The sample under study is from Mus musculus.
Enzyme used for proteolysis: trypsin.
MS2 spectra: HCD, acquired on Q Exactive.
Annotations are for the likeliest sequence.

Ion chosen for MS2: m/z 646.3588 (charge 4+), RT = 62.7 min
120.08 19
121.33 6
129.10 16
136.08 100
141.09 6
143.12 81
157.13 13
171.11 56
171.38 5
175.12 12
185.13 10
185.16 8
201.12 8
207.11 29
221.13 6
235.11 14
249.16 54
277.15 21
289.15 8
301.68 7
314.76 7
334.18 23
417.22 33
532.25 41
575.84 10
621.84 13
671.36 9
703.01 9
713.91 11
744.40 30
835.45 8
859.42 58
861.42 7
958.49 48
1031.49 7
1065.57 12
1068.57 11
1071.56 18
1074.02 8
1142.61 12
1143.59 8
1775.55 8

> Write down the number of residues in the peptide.
24 residues in total.

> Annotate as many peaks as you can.
y1 175.12, y3 417.22, y4 532.25, y6 744.40, y7 859.42, y8 958.49, y9 1071.56, y10 1142.61, y20++ 1068.57, b2 171.11, b3 334.18, b13++ 671.36, a2 143.12, internal AI-CO 157.13, internal AI 185.13, internal IS 201.12, internal AY-CO 207.11, internal AY 235.11, internal YI-CO 249.16, internal YI 277.15, imm(F) 120.08, imm(Y) 136.08

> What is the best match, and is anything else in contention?
VAYISFGPHAGKLVAIVDVIDQNR (0.99)

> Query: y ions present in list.
y1, y3, y4, y6, y7, y8, y9, y10 and y20.